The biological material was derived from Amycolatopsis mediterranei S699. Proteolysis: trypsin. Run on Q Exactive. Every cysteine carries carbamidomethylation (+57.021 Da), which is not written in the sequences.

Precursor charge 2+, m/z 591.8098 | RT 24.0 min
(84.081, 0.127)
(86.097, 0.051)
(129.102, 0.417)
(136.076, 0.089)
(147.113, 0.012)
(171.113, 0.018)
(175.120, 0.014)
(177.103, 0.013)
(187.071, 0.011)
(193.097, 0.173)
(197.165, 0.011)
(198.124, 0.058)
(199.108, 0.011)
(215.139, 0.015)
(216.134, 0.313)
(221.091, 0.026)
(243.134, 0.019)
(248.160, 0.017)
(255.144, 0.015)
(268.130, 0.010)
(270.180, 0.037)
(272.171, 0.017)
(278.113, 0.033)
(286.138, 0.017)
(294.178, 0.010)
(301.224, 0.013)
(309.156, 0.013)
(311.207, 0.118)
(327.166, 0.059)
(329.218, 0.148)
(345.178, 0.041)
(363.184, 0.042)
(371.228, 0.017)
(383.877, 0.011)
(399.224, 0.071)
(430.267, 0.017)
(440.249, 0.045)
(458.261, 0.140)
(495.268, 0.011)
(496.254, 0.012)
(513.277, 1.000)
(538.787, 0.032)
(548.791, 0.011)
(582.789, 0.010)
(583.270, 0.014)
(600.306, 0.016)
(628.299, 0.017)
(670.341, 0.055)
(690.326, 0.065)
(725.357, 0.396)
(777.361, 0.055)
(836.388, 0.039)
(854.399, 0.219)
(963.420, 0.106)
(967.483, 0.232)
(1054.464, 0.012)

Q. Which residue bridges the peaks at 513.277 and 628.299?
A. The interval measures 115.022 and matches aspartate (D), residue mass 115.027.

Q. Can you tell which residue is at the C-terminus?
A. Arginine (R)

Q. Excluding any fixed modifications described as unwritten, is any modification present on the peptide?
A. No, nothing to report.

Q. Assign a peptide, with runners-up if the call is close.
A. SKIEPDPGSPR - 0.99

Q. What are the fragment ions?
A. y1 +R at 175.120; y2 +P at 272.171; y5 +PGS at 513.277; y6 +D at 628.299; y7 +P at 725.357; y7 2+ at 363.184; y8 +E at 854.399; y9 +I at 967.483; b2 +SK at 216.134; b3 +I at 329.218; b4 +E at 458.261; b6 +PD at 670.341; y2-NH3 at 255.144; y5-H2O at 495.268; y5-NH3 at 496.254; y8-H2O at 836.388; b2-H2O at 198.124; b2-NH3 at 199.108; b3-H2O at 311.207; b4-H2O at 440.249; a3 at 301.224; a4 at 430.267; int(IE-CO) at 215.139; int(IE) at 243.134; int(KIE) at 371.228; imm(K-NH3) at 84.081; imm(L/I) at 86.097

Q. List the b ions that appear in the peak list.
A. b2, b3, b4 and b6.

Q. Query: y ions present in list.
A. y1, y2, y5, y6, y7, y8 and y9.

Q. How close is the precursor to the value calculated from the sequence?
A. By calculation the m/z is 591.8093, which means an error of +0.8 ppm.